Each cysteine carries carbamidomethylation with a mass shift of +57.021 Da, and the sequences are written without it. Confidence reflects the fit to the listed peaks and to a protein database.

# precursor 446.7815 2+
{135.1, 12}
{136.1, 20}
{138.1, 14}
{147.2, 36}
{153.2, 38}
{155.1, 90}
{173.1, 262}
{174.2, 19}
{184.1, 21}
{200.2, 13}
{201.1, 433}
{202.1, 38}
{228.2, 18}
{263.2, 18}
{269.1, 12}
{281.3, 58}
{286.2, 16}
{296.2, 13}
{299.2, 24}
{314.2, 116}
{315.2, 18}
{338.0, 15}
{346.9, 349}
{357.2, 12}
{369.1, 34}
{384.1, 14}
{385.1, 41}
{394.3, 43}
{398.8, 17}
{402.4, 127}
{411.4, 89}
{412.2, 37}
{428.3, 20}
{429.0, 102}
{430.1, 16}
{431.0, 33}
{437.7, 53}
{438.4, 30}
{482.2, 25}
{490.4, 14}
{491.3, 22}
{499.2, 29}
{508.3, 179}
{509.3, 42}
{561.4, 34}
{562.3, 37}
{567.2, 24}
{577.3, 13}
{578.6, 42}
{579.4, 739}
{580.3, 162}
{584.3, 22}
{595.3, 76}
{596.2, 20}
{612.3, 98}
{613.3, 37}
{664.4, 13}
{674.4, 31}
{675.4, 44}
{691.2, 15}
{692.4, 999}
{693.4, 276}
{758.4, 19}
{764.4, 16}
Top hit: VTLGQLQK(+6) (very high, 99%)
Modified residues: a heavy SILAC label on K8
Intensity explained: 74%
Cleavages seen: 5 of 7
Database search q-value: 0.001
Peak labels: 136.1 (y1-NH3), 153.2 (y1), 173.1 (a2), 201.1 (b2), 281.3 (y2), 314.2 (b3), 346.9 (y6²⁺), 394.3 (y3), 437.7 (p-H2O²⁺), 482.2 (b5-NH3), 499.2 (b5), 561.4 (y5-H2O), 562.3 (y5-NH3), 579.4 (y5), 580.3 (y5+i), 595.3 (b6-NH3), 596.2 (b6-NH3+i), 612.3 (b6), 613.3 (b6+i), 674.4 (y6-H2O), 675.4 (y6-NH3), 692.4 (y6), 693.4 (y6+i)

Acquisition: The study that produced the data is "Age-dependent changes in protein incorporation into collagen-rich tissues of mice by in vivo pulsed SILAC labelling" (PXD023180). Organism: Mus musculus. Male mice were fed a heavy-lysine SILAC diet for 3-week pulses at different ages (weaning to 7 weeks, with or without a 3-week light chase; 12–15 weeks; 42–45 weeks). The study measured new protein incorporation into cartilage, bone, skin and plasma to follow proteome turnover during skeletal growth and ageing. Bone/cartilage: DTT/IAA, 4 M GuHCl, trypsin; plasma and cryomilled skin: urea/SDS extraction, methanol/chloroform precipitation, trypsin; C18 SPE. Nano-LC (50 cm EASY-Spray, 60 min gradient) on Orbitrap Fusion Lumos or Q Exactive HF. Sample details: treatment: pulsed SILAC heavy lysine diet. Digest: trypsin. For these spectra the fragmentation method was CID. Fragment masses are of low resolution, good to about 0.5 m/z.